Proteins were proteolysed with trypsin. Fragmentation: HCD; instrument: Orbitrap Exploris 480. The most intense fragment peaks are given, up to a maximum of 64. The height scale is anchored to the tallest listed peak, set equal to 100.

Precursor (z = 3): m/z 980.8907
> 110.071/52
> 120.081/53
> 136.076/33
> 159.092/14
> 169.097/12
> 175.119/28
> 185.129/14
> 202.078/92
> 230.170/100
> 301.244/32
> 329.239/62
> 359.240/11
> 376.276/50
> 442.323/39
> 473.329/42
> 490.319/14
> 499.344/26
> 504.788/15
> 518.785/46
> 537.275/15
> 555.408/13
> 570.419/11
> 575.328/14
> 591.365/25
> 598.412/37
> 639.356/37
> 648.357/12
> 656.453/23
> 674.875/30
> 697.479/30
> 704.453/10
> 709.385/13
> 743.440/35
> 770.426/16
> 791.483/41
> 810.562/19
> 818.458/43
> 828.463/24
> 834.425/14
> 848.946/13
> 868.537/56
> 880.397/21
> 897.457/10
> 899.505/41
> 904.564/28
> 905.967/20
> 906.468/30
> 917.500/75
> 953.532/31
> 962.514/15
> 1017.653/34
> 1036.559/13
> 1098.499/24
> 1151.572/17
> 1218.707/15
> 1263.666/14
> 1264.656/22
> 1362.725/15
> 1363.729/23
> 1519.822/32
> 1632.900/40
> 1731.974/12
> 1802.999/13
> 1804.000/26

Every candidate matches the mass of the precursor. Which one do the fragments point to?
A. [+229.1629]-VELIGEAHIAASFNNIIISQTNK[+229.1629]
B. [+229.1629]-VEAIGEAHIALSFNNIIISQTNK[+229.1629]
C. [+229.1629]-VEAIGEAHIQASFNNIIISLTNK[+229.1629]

Pick C, [+229.1629]-VEAIGEAHIQASFNNIIISLTNK[+229.1629].

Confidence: firm
Peaks accounted for: 110.071 imm. H | 120.081 imm. F | 230.170 intact tag | 301.244 a1 | 329.239 b1 | 376.276 y1 | 490.319 y2 | 518.785 b8++ | 575.328 b9++ | 591.365 y3 | 639.356 b10++ | 674.875 b11++ | 704.453 y4 | 709.385 b12-H2O++ | 791.483 y5 | 828.463 b6 | 848.946 b14++ | 897.457 b15-NH3++ | 899.505 b7 | 904.564 y6 | 905.967 b15++ | 906.468 b15++ isotope | 962.514 b16++ | 1017.653 y7 | 1036.559 b8